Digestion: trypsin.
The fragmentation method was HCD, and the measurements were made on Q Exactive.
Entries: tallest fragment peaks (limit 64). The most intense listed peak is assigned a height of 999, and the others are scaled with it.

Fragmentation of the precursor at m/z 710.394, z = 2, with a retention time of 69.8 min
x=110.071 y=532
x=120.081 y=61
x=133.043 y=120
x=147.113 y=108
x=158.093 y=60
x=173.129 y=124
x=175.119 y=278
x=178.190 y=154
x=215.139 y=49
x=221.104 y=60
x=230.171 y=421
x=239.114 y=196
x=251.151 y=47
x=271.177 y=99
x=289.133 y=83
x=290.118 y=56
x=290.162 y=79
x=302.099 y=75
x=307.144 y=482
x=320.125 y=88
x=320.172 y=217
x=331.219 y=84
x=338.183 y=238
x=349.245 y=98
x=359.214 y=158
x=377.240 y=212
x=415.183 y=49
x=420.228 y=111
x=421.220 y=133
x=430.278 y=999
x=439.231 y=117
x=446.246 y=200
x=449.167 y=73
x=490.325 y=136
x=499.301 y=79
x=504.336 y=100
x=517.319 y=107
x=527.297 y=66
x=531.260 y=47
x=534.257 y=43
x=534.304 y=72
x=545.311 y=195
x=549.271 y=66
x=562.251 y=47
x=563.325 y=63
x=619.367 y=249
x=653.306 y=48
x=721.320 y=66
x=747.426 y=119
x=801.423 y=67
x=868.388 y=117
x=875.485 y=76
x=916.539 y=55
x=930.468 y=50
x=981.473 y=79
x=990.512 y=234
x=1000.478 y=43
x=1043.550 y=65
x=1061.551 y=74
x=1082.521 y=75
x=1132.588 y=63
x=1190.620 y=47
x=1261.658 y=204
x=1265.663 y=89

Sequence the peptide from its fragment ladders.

A precursor at m/z 710.394 with charge 2+ means a neutral mass of 1418.773 Da.

Start at 19.018 (water plus a proton) and follow the y series from the C-terminus:
y1 175.119: +156.101 = R
y? 430.278: +255.159 = a gap that could be R + V
y? 545.311: +115.033 = perhaps D
y? 801.423: +256.112 = perhaps Q + Q
y? 930.468: +129.045 = E
y? 1043.550: +113.082 = L/I
Intact peptide (MH+) less the final y ion: 376.23 = F with the terminal +229.16

b series, read from the N-terminus, beginning at a proton (1.007):
b1 377.240: +376.233 = F with the terminal +229.16
b2 490.325: +113.085 = L/I
b3 619.367: +129.042 = E
b4 747.426: +128.059 = Q
b5 875.485: +128.059 = Q
b6 990.512: +115.027 = perhaps D
b7 1061.551: +71.039 = A
b8 1132.588: +71.037 = A
Interval from the last b ion to the full peptide (MH+ less H2O): 269.18 = a gap that could be L/I + R

Joining the ladders at b 1132.588 and y 175.119: 113.08 = L/I

These singly charged ions give only part of the sequence: (+229.16)-FLEQQ<115.027>AALR. Leu and Ile weigh the same, so both are written L.

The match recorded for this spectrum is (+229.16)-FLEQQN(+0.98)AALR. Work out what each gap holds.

115.027 Da is N(+0.98), whose residues add up to 115.027.
The peptide's calculated mass is 1418.772 Da.

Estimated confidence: 0.99
Fragment ions:
120.081  immonium F
158.093  y1-17
175.119  y1
230.171  cleaved tag
271.177  y2-17
349.245  a1
377.240  b1
430.278  y4
490.325  b2
545.311  y5
619.367  b3
747.426  b4
801.423  y7
875.485  b5
930.468  y8
990.512  b6
1043.550  y9
1061.551  b7
1132.588  b8